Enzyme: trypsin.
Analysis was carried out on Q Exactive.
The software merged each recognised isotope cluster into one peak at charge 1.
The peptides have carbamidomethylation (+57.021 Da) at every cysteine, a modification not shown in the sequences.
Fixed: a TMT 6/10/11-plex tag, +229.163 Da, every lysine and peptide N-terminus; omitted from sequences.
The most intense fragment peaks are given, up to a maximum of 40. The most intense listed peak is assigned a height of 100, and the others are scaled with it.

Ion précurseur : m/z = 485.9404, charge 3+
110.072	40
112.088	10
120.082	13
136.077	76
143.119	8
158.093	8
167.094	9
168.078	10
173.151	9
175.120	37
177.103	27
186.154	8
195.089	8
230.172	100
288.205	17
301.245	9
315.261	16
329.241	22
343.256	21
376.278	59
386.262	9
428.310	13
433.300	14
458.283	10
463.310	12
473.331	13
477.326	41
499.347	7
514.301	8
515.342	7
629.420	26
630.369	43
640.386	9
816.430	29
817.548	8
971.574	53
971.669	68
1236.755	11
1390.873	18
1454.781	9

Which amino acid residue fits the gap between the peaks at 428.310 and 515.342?
The interval measures 87.032 and matches serine (S), residue mass 87.032.

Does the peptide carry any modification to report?
Nope.

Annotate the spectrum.
  376.278 y1
  477.326 y2
  640.386 y3
  329.241 b1
  428.310 b2
  515.342 b3
  630.369 b4
  816.430 b6
  301.245 a1
  136.077 imm. Y
  230.172 tag ion

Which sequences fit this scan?
VVSDADYTK
Confidence in the match: 99%